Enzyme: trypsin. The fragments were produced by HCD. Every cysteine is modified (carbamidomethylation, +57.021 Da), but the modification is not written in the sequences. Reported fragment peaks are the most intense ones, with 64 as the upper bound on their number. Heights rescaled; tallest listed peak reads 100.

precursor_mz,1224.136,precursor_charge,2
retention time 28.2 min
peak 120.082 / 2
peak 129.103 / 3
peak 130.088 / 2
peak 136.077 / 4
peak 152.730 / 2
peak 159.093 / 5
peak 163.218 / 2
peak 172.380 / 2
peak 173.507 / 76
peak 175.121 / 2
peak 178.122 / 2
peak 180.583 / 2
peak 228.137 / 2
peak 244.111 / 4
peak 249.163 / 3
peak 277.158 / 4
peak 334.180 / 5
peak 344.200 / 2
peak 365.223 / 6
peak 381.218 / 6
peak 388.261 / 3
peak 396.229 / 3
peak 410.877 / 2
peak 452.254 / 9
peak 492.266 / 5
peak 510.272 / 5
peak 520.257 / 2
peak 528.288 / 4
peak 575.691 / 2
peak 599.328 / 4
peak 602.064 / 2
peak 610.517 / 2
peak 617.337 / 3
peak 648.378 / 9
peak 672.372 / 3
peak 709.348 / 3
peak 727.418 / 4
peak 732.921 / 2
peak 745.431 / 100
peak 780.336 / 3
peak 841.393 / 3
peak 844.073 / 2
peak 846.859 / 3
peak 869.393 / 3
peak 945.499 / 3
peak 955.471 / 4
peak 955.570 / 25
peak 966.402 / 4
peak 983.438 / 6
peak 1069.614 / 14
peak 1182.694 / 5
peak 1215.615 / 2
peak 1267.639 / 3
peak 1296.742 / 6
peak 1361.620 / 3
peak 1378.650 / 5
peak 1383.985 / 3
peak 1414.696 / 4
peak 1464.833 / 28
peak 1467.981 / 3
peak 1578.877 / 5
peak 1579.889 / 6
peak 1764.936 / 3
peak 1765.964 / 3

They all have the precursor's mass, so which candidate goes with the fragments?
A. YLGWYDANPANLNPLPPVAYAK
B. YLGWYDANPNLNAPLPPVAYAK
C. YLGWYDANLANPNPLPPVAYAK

(A)
Matched b and y ions by option: 18 for A, 14 for B and 16 for C.

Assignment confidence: 0.99
Explained peaks:
| m/z | ion |
|---|---|
| 129.103 | y1-H2O |
| 130.088 | y1-NH3 |
| 136.077 | imm(Y) |
| 159.093 | imm(W) |
| 228.137 | NL internal |
| 244.111 | GW internal |
| 249.163 | a2 |
| 277.158 | b2 |
| 334.180 | b3 |
| 365.223 | PPVA internal |
| 381.218 | y3 |
| 396.229 | PANL internal |
| 452.254 | y4 |
| 492.266 | a4 |
| 510.272 | PANLN internal |
| 520.257 | b4 |
| 528.288 | PPVAY internal |
| 599.328 | PPVAYA internal |
| 648.378 | y6 |
| 732.921 | y14 2+ |
| 745.431 | y7 |
| 780.336 | b6-H2O |
| 841.393 | a7 |
| 869.393 | b7 |
| 955.570 | y9 |
| 966.402 | b8-NH3 |
| 983.438 | b8 |
| 1069.614 | y10 |
| 1182.694 | y11 |
| 1215.615 | p-NH3 2+ |
| 1296.742 | y12 |
| 1361.620 | b12-NH3 |
| 1378.650 | b12 |
| 1464.833 | y14 |
| 1578.877 | y15 |
| 1579.889 | y15 isotope |
| 1764.936 | y17 |